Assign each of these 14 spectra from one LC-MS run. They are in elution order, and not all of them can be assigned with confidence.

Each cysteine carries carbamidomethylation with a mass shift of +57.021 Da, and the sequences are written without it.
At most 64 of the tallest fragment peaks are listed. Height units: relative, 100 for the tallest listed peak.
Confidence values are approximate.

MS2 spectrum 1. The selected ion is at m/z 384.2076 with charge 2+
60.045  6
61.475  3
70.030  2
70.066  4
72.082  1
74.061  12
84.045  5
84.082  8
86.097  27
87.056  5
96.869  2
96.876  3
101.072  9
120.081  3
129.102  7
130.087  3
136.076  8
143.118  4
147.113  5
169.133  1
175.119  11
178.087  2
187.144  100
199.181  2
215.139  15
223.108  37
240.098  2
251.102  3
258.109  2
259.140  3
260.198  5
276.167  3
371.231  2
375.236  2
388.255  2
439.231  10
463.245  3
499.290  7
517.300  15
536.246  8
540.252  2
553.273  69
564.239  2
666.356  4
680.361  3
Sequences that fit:
  SYANGKK | weak
Ions assigned: y1 at 147.113 | y5 at 517.300 | y6 at 680.361 | b2 at 251.102 | y1-H2O at 129.102 | y1-NH3 at 130.087 | a1 at 60.045 | a2 at 223.108 | Imm-K-NH3 at 84.082 | Imm-N at 87.056 | Imm-Y at 136.076

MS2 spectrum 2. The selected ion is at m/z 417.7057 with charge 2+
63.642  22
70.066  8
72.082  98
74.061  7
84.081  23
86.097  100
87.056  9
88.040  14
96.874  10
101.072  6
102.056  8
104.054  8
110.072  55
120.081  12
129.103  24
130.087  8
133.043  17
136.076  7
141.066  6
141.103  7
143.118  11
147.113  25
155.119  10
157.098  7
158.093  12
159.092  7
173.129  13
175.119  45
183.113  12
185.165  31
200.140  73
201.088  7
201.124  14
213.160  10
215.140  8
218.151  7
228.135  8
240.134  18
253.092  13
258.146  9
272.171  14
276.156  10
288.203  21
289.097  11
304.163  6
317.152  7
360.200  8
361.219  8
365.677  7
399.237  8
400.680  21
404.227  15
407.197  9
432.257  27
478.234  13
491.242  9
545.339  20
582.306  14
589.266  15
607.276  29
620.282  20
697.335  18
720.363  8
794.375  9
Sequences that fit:
  ETAEWAK | weak
Ions assigned: y1 at 147.113 | y2 at 218.151 | y3 at 404.227 | y1-H2O at 129.103 | y1-NH3 at 130.087 | y2-H2O at 200.140 | y2-NH3 at 201.124 | a1 at 102.056 | Imm-T at 74.061 | Imm-K-NH3 at 84.081 | Imm-W at 159.092

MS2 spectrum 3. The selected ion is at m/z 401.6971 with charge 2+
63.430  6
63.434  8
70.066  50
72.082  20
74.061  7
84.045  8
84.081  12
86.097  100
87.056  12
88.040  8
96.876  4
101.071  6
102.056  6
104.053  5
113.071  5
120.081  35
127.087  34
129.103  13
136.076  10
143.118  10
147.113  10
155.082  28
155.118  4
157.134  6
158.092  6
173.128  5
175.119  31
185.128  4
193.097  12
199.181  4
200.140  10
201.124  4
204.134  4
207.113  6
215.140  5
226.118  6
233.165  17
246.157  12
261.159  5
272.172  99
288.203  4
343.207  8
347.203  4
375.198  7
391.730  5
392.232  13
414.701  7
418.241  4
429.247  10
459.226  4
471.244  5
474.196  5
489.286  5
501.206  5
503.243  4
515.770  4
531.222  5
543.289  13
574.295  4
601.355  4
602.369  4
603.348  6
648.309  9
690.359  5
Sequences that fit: unidentified

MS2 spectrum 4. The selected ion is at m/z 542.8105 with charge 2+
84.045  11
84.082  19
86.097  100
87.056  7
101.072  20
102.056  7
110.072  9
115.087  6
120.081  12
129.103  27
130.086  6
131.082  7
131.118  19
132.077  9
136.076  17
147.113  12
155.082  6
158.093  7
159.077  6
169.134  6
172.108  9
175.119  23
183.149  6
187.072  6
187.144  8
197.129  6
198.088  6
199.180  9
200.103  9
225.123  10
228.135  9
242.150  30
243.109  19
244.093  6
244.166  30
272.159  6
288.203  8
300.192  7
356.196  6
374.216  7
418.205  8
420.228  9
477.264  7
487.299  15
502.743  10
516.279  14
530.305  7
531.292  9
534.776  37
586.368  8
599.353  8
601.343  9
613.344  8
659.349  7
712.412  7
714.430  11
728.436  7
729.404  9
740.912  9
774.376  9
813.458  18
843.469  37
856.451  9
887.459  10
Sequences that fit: none found
A peptide near this m/z would explain some peaks: QALDQLQDR, 2+, precursor 543.78. Ions: y1 at 175.119 | b2 at 200.103 | y3 at 418.205 | y4 at 531.292 | y5 at 659.349 | y6 at 774.376 | y7 at 887.459

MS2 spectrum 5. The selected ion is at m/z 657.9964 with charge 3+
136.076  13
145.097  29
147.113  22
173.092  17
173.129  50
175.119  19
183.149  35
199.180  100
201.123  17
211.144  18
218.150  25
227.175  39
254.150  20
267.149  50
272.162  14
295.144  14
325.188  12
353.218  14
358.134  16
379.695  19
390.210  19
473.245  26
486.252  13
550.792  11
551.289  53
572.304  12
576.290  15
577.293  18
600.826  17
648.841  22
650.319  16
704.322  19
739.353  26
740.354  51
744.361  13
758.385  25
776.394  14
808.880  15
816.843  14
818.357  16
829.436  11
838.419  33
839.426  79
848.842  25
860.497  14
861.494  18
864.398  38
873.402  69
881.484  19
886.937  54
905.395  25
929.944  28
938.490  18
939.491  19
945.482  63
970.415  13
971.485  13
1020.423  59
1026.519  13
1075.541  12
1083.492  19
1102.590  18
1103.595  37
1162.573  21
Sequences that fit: unknown

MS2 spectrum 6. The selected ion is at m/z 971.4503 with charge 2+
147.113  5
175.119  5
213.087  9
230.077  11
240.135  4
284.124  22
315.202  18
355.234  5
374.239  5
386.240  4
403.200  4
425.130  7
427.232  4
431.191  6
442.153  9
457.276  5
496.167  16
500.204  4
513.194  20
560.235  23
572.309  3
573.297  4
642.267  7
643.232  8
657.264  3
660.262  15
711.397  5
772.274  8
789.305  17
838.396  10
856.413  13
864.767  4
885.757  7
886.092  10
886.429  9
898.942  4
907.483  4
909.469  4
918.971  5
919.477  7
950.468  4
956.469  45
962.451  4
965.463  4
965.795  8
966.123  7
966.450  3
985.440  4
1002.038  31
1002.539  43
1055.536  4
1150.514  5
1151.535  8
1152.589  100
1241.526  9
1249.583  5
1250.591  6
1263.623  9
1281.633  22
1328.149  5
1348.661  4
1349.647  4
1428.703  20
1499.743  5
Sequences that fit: unassigned

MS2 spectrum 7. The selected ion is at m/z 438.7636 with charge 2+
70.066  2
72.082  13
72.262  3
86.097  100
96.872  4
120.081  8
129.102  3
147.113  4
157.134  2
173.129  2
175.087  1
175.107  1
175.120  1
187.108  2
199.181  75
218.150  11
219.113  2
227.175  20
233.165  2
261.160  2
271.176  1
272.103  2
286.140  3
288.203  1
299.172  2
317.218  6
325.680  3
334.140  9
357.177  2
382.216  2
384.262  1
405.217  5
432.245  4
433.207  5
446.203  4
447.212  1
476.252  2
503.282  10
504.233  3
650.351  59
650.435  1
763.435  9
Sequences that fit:
  ILDFGIAK | very weak
Ions assigned: y1 at 147.113 | y2 at 218.150 | y6 at 650.351 | y6^2 at 325.680 | y7 at 763.435 | b2 at 227.175 | y1-H2O at 129.102 | a2 at 199.181 | LDFG internal at 433.207 | Imm-L/I at 86.097 | Imm-F at 120.081

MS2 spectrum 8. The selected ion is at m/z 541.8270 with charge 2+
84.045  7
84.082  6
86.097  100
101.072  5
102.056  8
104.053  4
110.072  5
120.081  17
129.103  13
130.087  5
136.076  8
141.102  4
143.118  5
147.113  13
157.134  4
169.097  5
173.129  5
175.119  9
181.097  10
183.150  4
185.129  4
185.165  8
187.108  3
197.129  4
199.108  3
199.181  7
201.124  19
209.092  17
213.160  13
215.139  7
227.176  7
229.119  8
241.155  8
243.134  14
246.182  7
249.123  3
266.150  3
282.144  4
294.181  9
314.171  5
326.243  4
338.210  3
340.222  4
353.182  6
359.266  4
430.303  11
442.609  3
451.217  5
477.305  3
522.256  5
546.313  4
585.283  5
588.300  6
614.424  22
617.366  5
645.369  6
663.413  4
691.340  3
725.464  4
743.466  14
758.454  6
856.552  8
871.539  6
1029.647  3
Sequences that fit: unassigned

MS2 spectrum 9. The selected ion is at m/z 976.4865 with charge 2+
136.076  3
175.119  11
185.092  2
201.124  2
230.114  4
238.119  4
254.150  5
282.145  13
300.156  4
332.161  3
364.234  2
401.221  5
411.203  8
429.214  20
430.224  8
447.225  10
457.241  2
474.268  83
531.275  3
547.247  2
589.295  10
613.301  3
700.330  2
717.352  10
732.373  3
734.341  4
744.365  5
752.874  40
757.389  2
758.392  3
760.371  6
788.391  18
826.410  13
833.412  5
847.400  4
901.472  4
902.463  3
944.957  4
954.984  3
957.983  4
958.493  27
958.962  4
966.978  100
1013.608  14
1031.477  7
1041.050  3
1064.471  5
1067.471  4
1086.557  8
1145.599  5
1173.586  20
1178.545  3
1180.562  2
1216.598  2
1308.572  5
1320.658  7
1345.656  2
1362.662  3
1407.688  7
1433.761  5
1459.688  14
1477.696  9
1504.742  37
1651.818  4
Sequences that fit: no confident match

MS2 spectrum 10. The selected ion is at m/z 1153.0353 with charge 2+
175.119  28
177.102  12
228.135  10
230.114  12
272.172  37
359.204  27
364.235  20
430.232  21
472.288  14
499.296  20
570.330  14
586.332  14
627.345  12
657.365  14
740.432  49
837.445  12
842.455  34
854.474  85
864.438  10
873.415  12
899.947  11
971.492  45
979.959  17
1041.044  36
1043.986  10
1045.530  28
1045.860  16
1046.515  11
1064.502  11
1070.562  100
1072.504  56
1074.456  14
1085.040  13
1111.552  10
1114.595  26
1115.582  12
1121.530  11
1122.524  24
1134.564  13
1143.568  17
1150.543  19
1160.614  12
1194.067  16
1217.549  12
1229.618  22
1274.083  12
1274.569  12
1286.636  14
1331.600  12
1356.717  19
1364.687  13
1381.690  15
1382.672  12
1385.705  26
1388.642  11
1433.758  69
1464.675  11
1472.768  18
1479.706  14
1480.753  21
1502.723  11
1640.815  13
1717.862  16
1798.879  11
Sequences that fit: unidentified

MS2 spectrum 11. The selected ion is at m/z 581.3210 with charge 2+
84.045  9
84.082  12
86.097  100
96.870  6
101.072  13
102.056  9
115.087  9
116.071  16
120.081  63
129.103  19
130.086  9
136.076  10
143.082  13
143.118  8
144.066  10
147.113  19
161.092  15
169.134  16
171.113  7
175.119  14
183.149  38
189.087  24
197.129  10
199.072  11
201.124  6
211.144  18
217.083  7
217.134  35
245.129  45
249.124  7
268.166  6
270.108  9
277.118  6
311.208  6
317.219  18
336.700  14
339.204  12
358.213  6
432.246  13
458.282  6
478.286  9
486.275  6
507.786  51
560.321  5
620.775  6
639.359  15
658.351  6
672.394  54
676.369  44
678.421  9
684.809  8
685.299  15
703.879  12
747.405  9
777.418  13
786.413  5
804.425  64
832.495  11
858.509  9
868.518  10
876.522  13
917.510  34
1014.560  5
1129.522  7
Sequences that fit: no reliable match

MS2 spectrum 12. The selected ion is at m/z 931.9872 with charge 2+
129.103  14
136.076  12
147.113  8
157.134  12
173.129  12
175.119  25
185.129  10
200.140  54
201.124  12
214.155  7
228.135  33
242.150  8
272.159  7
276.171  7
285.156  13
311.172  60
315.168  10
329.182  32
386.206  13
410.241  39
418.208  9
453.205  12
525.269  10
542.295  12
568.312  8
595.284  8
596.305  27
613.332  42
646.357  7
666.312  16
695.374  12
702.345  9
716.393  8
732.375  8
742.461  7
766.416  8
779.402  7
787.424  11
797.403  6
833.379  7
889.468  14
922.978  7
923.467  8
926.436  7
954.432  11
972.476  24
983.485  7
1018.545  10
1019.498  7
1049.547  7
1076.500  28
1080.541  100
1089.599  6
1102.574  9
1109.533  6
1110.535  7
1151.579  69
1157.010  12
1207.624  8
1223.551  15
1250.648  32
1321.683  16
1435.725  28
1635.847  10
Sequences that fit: not identified

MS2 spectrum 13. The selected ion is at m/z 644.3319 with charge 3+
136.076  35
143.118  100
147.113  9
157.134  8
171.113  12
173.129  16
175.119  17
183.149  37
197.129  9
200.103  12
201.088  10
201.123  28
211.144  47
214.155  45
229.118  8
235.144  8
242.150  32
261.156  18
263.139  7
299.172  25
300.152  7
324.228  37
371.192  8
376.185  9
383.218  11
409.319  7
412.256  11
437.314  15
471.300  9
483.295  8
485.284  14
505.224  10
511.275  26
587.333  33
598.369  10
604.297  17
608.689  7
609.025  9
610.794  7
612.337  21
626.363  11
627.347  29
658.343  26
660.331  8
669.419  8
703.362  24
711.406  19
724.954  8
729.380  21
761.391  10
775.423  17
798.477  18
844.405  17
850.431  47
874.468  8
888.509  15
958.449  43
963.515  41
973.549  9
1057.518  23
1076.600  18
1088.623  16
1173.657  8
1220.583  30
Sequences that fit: unidentified

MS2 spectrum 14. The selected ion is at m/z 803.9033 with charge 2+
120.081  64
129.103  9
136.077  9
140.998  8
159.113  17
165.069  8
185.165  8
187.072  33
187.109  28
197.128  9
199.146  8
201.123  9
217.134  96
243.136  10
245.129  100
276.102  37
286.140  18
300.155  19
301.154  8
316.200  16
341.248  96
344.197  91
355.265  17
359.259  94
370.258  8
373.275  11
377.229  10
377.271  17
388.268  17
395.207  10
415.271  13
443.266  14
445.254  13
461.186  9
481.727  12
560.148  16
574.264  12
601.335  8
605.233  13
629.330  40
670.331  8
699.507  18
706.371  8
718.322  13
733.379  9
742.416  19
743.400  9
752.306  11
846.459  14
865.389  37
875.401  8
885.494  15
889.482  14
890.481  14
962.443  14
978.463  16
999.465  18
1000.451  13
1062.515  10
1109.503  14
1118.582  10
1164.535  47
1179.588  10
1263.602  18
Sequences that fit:
  QKSVDRCSSLGVDR | weak
Ions assigned: y7 at 733.379 | y10 at 1164.535 | y11 at 1263.602 | y8-H2O at 875.401 | a3 at 316.200

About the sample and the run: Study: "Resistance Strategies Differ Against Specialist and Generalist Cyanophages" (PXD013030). Experimental condition: organism: Synechococcus; treatment: cyanophage infection. The proteins had been digested by trypsin. Mass spectrometer: Q Exactive. Fragmentation method: HCD.